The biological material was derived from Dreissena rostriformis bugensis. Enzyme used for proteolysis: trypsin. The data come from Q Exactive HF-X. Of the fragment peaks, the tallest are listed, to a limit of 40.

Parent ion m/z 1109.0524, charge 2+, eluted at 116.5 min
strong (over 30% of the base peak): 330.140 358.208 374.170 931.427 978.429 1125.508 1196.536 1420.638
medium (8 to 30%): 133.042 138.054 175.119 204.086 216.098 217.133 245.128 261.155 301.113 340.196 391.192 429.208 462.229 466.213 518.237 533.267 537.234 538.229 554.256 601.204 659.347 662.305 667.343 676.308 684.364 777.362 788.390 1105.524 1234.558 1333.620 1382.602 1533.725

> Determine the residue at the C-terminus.
Lysine (K).

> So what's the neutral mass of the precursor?
M = (m/z − 1.00728) × 2 = 2216.090 Da.

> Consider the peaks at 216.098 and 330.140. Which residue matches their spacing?
The gap equals 114.042 and corresponds to asparagine (N), which has a residue mass of 114.043.

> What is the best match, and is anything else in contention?
TNNVAALLSVETTDEHDFIK
How sure: 99%

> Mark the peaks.
- b2, 216.098
- b3, 330.140
- b4, 429.208
- b6-17, 554.256
- y5, 659.347
- b7-17, 667.343
- b7, 684.364
- y6, 788.390
- y9, 1105.524
- y10, 1234.558
- y11, 1333.620
- y12, 1420.638
- y13, 1533.725
Likely interfering peptide: SLPFEYINDDYC[Carbamidomethyl]DC[Carbamidomethyl]PDGSDEPGTSAC[Carbamidomethyl]PGGK, 3+, precursor 1108.44. Ions: y3 261.155, y4 358.208, y5 518.237, y7 676.308, y10 931.427